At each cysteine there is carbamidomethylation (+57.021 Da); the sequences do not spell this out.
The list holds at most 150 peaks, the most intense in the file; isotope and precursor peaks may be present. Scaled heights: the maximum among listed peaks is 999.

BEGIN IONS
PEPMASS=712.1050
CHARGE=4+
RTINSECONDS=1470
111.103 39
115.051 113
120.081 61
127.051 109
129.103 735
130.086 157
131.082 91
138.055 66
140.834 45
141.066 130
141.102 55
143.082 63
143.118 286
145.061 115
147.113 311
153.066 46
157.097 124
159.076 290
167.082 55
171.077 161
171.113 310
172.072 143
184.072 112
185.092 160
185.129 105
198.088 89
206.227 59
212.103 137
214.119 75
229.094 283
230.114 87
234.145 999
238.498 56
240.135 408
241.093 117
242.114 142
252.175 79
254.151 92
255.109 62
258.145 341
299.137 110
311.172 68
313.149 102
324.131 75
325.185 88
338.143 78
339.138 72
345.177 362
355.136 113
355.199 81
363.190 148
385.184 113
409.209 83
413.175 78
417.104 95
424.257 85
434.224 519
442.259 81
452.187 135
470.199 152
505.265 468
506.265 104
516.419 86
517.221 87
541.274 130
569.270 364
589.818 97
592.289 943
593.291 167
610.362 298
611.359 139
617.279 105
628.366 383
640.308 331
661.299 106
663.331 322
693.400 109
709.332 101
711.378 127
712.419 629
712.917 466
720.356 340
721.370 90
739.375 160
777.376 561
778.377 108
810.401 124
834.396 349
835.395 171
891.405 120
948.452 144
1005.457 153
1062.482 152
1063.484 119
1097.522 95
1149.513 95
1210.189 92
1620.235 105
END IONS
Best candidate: EKLASVPSGGGGGVAVASATSGGGGGGGASAAESK
Probability correct: 0.99
Modified residues: none
Formula: C115H193N37O47
Calculated monoisotopic mass: 2844.3850 Da
Precursor mass error: +2.1 ppm
Cleavages seen: 19 of 34
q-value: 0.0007
Residues whose order the peaks leave open: E1-K2, L3-A4, S5-V6, P7-S18, A19-T20
Peak labels: [(147.11, "y1"), (234.15, "y2"), (363.19, "y3"), (434.22, "y4"), (505.27, "y5"), (592.29, "y6"), (663.33, "y7"), (720.36, "y8"), (777.38, "y9"), (834.40, "y10"), (891.41, "y11"), (948.45, "y12"), (1005.46, "y13"), (1062.48, "y14"), (1149.51, "y15"), (661.30, "y17++"), (258.15, "b2"), (442.26, "b4"), (628.37, "b6"), (129.10, "y1-H2O"), (130.09, "y1-NH3"), (345.18, "y3-H2O"), (617.28, "y16-NH3++"), (240.14, "b2-H2O"), (424.26, "b4-H2O"), (610.36, "b6-H2O"), (589.82, "b14-H2O++"), (115.05, "int GG"), (127.05, "int SG-H2O"), (131.08, "int AS-CO"), (141.07, "int AS-H2O"), (143.08, "int AA"), (143.12, "int VA-CO"), (145.06, "int SG"), (157.10, "int GV"), (159.08, "int AS"), (167.08, "int PS-H2O"), (171.11, "int VA"), (172.07, "int GGG"), (185.09, "int PS"), (185.13, "int LA"), (212.10, "int ASA-H2O"), (214.12, "int GGV"), (229.09, "int GGGG"), (230.11, "int ASA"), (242.11, "int PSG"), (299.14, "int PSGG"), (355.20, "int ASVP"), (413.18, "int PSGGGG"), (506.27, "y5 13C"), (593.29, "y6 13C"), (611.36, "b6-H2O 13C"), (778.38, "y9 13C"), (835.40, "y10 13C"), (1063.48, "y14 13C")]

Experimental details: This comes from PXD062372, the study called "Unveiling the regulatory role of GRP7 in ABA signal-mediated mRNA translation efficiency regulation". The sample was obtained from Arabidopsis thaliana. The sample: material: seedlings, 3 days old; strain: Col-0; genotype: pACTIN2::FLAG-eL18y transgenic; extract: anti-FLAG immunoprecipitate; method: in-gel digest, nanoLC-MS/MS Q Exactive. Proteolytic enzyme: trypsin. Fragmentation: HCD.